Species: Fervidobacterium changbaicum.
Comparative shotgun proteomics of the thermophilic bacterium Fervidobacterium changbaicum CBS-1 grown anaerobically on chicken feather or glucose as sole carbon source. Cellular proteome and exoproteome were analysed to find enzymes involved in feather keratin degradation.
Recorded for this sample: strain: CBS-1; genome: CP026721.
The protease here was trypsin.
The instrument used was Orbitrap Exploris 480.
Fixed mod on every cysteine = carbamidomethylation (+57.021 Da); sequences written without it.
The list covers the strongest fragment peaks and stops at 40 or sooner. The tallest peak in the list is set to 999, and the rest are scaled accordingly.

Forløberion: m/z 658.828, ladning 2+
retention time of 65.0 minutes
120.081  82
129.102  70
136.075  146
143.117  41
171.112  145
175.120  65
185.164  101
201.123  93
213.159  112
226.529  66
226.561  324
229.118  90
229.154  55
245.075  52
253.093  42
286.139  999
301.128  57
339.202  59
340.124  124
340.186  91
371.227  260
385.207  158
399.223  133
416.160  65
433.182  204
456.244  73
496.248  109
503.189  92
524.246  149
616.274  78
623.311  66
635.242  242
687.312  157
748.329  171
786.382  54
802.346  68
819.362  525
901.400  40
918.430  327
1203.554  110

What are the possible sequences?
IGDLVAISDHYN
Conf.: near certain, 99%
Alternative assignments: none

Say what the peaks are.
136.075 = Y immonium | 143.117 = a2 | 171.112 = b2 | 185.164 = LV-CO internal | 201.123 = IS internal | 213.159 = LV internal | 229.118 = DL internal | 253.093 = DH internal | 286.139 = b3 | 301.128 = HY internal | 340.124 = SDH internal | 371.227 = a4 | 385.207 = GDLV internal | 399.223 = b4 | 416.160 = y3-NH3 | 433.182 = y3 | 503.189 = SDHY internal | 635.242 = y5 | 748.329 = y6 | 819.362 = y7 | 901.400 = y8-NH3 | 918.430 = y8 | 1203.554 = y11

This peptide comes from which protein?
DUF4438 domain-containing protein (CBS1_09880, A0AAE5XDD6), residues 225 to 236.